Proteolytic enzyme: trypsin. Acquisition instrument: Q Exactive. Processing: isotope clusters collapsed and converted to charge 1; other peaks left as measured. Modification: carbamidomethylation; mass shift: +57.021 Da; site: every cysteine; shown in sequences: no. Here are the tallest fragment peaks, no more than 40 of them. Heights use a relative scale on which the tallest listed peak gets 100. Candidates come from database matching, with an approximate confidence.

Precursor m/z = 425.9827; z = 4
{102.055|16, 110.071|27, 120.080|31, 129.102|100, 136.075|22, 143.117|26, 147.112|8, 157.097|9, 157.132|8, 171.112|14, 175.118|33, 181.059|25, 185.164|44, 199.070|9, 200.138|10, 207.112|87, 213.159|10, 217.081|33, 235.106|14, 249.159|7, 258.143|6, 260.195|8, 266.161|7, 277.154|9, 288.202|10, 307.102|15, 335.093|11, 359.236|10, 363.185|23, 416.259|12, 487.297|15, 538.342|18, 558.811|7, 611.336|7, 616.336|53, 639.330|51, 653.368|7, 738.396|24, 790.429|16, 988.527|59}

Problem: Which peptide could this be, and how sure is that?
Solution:
1. DEGVLAKPTHDHIIR (very high, 99%)

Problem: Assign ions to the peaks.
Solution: immonium E at 102.055 | immonium H at 110.071 | y1 at 175.118 | a2 at 217.081 | y2 at 288.202 | y4 at 538.342 | y9++ at 558.811 | y5 at 653.368 | y6 at 790.429 | y8 at 988.527

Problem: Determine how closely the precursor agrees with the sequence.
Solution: Calculated m/z 425.9824 implies an error of +0.7 ppm.

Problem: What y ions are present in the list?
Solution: y1, y2, y4, y5, y6, y8 and y9.

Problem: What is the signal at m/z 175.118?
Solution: m/z 175.118 is y1: the last residue (R), charge 1+.

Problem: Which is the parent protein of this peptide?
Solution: Ornithine aminotransferase (DASC09_019330, A0AAV5QID6, Saccharomycopsis crataegensis), residues 386 to 400.